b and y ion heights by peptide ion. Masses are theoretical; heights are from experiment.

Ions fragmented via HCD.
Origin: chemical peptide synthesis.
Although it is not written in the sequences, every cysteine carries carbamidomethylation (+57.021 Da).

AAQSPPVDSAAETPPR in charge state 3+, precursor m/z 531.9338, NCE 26
143.081 39 (b(2))
175.119 7 (y(1))
185.116 11 (y(3)++)
235.640 7 (y(4)++)
271.140 46 (b(3))
272.172 11 (y(2))
335.680 4 (y(6)++)
358.172 54 (b(4))
369.224 64 (y(3))
455.225 7 (b(5))
470.272 75 (y(4))
552.278 7 (b(6))
570.288 4 (y(11)++)
599.315 71 (y(5))
618.815 100 (y(12)++)
651.346 7 (b(7))
662.331 11 (y(13)++)
670.352 57 (y(6))
828.421 7 (y(8))
853.405 11 (b(9))
924.442 14 (b(10))
943.448 7 (y(9))
995.479 7 (b(11))
1139.569 7 (y(11))

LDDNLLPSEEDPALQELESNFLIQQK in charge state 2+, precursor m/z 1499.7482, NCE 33
147.113 7 (y(1))
403.230 25 (y(3))
458.188 100 (b(4))
516.314 31 (y(4))
571.272 68 (b(5))
629.398 14 (y(5))
684.356 12 (b(6))
776.466 13 (y(6))
781.409 10 (b(7))
977.541 36 (y(8))
1106.584 19 (y(9))
1219.668 19 (y(10))
1348.711 17 (y(11))
1476.769 11 (y(12))
1757.943 21 (y(15))

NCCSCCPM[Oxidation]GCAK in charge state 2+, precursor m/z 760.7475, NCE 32
147.113 9 (y(1))
218.150 14 (y(2))
275.081 64 (b(2))
378.181 15 (y(3))
435.112 21 (b(3))
435.202 42 (y(4))
522.144 7 (b(4))
582.237 8 (y(5))
679.290 100 (y(6))
682.174 4 (b(5))
703.726 6 (y(11)++)
839.321 35 (y(7))
999.352 25 (y(8))
1086.384 46 (y(9))
1246.414 31 (y(10))

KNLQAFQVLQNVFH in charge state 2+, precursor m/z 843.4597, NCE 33
156.077 100 (y(1))
243.145 10 (b(2))
303.145 61 (y(2))
356.229 11 (b(3))
402.214 8 (y(3))
415.730 2 (b(7)++)
465.264 5 (b(8)++)
484.288 5 (b(4))
516.257 14 (y(4))
521.806 3 (b(9)++)
555.325 9 (b(5))
566.301 2 (y(9)++)
585.835 3 (b(10)++)
642.857 5 (b(11)++)
644.315 10 (y(5))
692.391 5 (b(12)++)
702.393 8 (b(6))
757.399 17 (y(6))
830.452 10 (b(7))
856.468 9 (y(7))
929.520 15 (b(8))
984.526 5 (y(8))
1042.604 8 (b(9))
1131.595 9 (y(9))
1170.663 3 (b(10))
1202.632 9 (y(10))
1284.706 4 (b(11))
1330.690 2 (y(11))
1383.774 4 (b(12))
1443.774 2 (y(12))
1530.843 2 (b(13))

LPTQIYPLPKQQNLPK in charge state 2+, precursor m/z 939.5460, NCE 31
147.113 5 (y(1))
211.144 13 (b(2))
244.166 53 (y(2))
312.192 8 (b(3))
357.250 6 (y(3))
440.250 81 (b(4))
471.293 5 (y(4))
476.782 3 (y(8)++)
553.334 44 (b(5))
581.851 6 (y(10)++)
599.351 8 (y(5))
663.382 13 (y(11)++)
716.398 29 (b(6))
719.924 2 (y(12)++)
727.410 9 (y(6))
761.425 4 (b(13)++)
783.954 5 (y(13)++)
813.451 6 (b(7))
817.967 5 (b(14)++)
834.478 5 (y(14)++)
883.004 20 (y(15)++)
926.535 15 (b(8))
952.557 44 (y(8))
1065.641 7 (y(9))
1162.694 100 (y(10))
1279.741 1 (b(11))
1325.758 56 (y(11))
1407.799 1 (b(12))
1438.842 13 (y(12))
1521.842 3 (b(13))
1566.900 1 (y(13))
1634.927 6 (b(14))
1667.948 4 (y(14))

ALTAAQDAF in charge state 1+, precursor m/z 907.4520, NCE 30
166.086 50 (y(1))
185.128 24 (b(2))
286.176 75 (b(3))
357.213 75 (b(4))
428.250 100 (b(5))
480.209 21 (y(4))
671.336 44 (b(7))

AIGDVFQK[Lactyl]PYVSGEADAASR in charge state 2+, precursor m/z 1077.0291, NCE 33
175.119 4 (y(1))
185.128 5 (b(2))
242.150 2 (b(3))
262.151 2 (y(2))
333.188 3 (y(3))
357.177 9 (b(4))
404.225 19 (y(4))
456.245 6 (b(5))
519.252 2 (y(5))
590.289 6 (y(6))
603.314 3 (b(6))
611.789 1 (y(12)++)
711.847 1 (y(13)++)
719.332 2 (y(7))
731.372 3 (b(7))
776.353 6 (y(8))
863.385 18 (y(9))
931.488 3 (b(8))
962.454 5 (y(10))
1125.517 5 (y(11))
1222.570 100 (y(12))
1422.686 18 (y(13))
1550.745 8 (y(14))
1697.813 8 (y(15))

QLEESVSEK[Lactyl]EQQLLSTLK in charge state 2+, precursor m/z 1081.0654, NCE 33
147.113 50 (y(1))
242.150 37 (b(2))
260.197 25 (y(2))
361.245 23 (y(3))
448.277 49 (y(4))
561.361 35 (y(5))
674.445 16 (y(6))
802.503 23 (y(7))
930.562 24 (y(8))
1059.604 33 (y(9))
1259.721 19 (y(10))
1388.763 20 (y(11))
1475.795 100 (y(12))
1574.864 26 (y(13))
1661.896 20 (y(14))

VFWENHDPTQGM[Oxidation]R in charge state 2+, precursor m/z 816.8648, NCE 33
175.119 58 (y(1))
247.144 20 (b(2))
433.223 14 (b(3))
479.214 12 (y(8)++)
676.309 13 (b(5))
693.796 21 (y(11)++)
705.335 100 (y(6))
813.368 14 (b(6))
820.362 37 (y(7))
928.395 39 (b(7))
1071.464 21 (y(9))

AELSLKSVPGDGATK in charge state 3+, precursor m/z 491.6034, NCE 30
147.113 11 (y(1))
201.087 43 (b(2))
248.160 6 (y(2))
314.171 4 (b(3))
323.164 78 (y(7)++)
376.219 15 (y(4))
401.203 5 (b(4))
480.261 11 (y(10)++)
491.246 13 (y(5))
491.782 1 (b(10)++)
514.287 4 (b(5))
536.803 4 (y(11)++)
548.267 25 (y(6))
580.320 19 (y(12)++)
636.862 41 (y(13)++)
642.382 2 (b(6))
645.320 100 (y(7))
701.383 7 (y(14)++)
729.414 18 (b(7))
744.389 5 (y(8))
828.483 5 (b(8))
831.421 22 (y(9))
959.516 8 (y(10))

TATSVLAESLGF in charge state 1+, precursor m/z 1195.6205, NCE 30
173.092 32 (b(2))
223.108 19 (y(2))
274.140 21 (b(3))
361.172 30 (b(4))
460.240 100 (b(5))
573.324 64 (b(6))
644.361 60 (b(7))
773.404 28 (b(8))
860.436 17 (b(9))
1030.542 11 (b(11))

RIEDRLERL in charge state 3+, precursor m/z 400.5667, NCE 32
132.102 10 (y(1))
209.126 2 (y(3)++)
265.668 1 (y(4)++)
270.192 23 (b(2))
288.203 18 (y(2))
335.685 27 (b(5)++)
343.719 51 (y(5)++)
392.227 7 (b(6)++)
399.235 71 (b(3))
401.233 95 (y(6)++)
417.246 57 (y(3))
456.749 33 (b(7)++)
465.754 71 (y(7)++)
514.262 100 (b(4))
522.296 34 (y(8)++)
530.330 39 (y(4))
534.799 2 (b(8)++)

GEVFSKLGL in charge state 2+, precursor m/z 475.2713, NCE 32
132.102 8 (y(1))
187.071 100 (b(2))
189.123 6 (y(2))
286.140 20 (b(3))
302.207 7 (y(3))
332.705 5 (y(6)++)
382.239 2 (y(7)++)
430.302 25 (y(4))
517.334 78 (y(5))
520.240 1 (b(5))
664.403 86 (y(6))
761.419 2 (b(7))
763.471 19 (y(7))
818.441 2 (b(8))

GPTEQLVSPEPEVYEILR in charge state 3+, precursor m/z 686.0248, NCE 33
155.081 3 (b(2))
175.119 17 (y(1))
256.129 4 (b(3))
288.203 7 (y(2))
385.172 4 (b(4))
401.287 11 (y(3))
509.782 39 (y(8)++)
513.230 7 (b(5))
530.330 15 (y(4))
622.830 1 (y(10)++)
626.314 13 (b(6))
666.346 11 (y(11)++)
693.393 53 (y(5))
725.383 9 (b(7))
792.461 48 (y(6))
812.415 9 (b(8))
921.504 27 (y(7))
1018.557 100 (y(8))
1038.510 7 (b(10))
1147.599 6 (y(9))
1244.652 6 (y(10))
1264.606 2 (b(12))
1331.684 3 (y(11))